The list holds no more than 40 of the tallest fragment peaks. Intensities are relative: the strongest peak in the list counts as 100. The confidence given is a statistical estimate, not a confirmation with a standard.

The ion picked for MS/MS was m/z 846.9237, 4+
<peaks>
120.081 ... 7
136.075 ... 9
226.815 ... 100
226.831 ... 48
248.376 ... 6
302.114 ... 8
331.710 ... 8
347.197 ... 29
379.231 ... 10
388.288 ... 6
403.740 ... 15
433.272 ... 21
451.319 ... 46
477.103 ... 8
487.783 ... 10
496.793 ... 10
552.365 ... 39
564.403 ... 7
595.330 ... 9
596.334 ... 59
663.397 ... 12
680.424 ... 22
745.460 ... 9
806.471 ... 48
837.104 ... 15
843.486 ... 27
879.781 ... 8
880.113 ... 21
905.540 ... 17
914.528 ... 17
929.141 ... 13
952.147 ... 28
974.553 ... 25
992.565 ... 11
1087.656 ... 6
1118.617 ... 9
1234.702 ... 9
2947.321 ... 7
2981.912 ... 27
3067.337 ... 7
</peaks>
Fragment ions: immonium F 120.081; immonium Y 136.075; int DW 302.114; y3-H2O++ 331.710; b1 433.272; y1 451.319; y2 552.365; b2 596.334; y3-NH3 663.397; y3 680.424; b4 806.471; y4 843.486; b5 905.540; y5 914.528; b6-H2O 974.553; b6 992.565; y7 1118.617; b8 1234.702
Possible peptides:
1. (+304.21)-QYPIVSIEDGLDESDWDGFAYQTK(+304.21) (0.99)
Bond coverage: 12 of 23
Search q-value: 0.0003

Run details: The sample was digested using trypsin. Mass spectrometer used: Orbitrap Fusion Lumos.